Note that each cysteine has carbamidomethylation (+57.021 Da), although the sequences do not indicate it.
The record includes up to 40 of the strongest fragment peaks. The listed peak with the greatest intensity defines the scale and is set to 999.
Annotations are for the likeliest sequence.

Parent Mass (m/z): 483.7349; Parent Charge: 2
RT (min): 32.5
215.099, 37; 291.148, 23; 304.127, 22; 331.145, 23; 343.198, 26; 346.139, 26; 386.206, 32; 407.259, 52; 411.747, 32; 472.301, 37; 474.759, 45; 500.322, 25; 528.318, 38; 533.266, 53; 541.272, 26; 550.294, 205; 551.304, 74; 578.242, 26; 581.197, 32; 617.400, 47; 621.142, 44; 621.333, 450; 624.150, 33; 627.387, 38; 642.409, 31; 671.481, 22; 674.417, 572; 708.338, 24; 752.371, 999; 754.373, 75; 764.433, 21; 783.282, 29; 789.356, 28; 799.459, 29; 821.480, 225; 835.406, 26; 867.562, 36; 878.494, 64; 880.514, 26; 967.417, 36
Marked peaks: [(550.29, "y4"), (621.33, "y5"), (752.37, "y6"), (215.10, "b2"), (346.14, "b3"), (386.21, "y3-NH3"), (533.27, "y4-NH3")]
Sequences that fit: {"DVMAFIDR": "very likely, 90%"}
Formula: C42H67N11O13S
Calculated monoisotopic mass: 965.4641 Da
Precursor mass error: -9.1 ppm
Bonds covered: 3 of 7
Protein match: dynamin GTPase (PDIGIT_LOCUS14191, A0A9W4UQB1)
Species: Periconia digitata
Precursor neutral mass: 965.455 Da
Order not fixed by the main ion series: D1-V2, F5-R8

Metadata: Organism: Periconia digitata. Recorded for this sample: strain: Y3 (CNCM I-4278); material: mycelium. Enzymatic digestion was performed using trypsin. Analysis was carried out on timsTOF Pro.